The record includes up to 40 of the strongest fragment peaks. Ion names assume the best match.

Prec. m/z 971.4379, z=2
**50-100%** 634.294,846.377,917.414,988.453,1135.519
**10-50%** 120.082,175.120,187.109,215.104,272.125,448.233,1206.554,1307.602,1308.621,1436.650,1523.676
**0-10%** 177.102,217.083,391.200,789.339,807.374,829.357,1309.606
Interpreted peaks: 120.082 imm. F | 175.120 y1+ | 187.109 a2+ | 215.104 b2+ | 217.083 internal-SE | 272.125 b3+ | 391.200 internal-VGFS | 448.233 y3+ | 634.294 y5+ | 789.339 b8-H2O+ | 829.357 y7-NH3+ | 846.377 y7+ | 917.414 y8+ | 988.453 y9+ | 1135.519 y10+ | 1206.554 y11+ | 1307.602 y12+ | 1436.650 y13+ | 1523.676 y14+
What it could be:
1) DVGFSETAFAAPDGESWR	almost certain, 99%
Calculated monoisotopic mass: 1940.8541 Da
Error: +3.7 ppm
Explained intensity: 94%
Cleavages seen: 13 of 17
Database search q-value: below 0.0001
Protein match: Phenazine biosynthesis protein, PhzF family (BruAb1_0110, Q57FQ8)
Species: Brucella abortus
Measured neutral mass: 1940.861 Da
Stretches of unproven order: D1-V2, P12-D13, G14-E15, S16-W17

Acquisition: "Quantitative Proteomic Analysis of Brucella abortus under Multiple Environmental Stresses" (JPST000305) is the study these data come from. Sample from Brucella abortus. Recorded for this sample: strain: 104-M; material: cells. Digestion was done with trypsin. MS instrument: Q Exactive.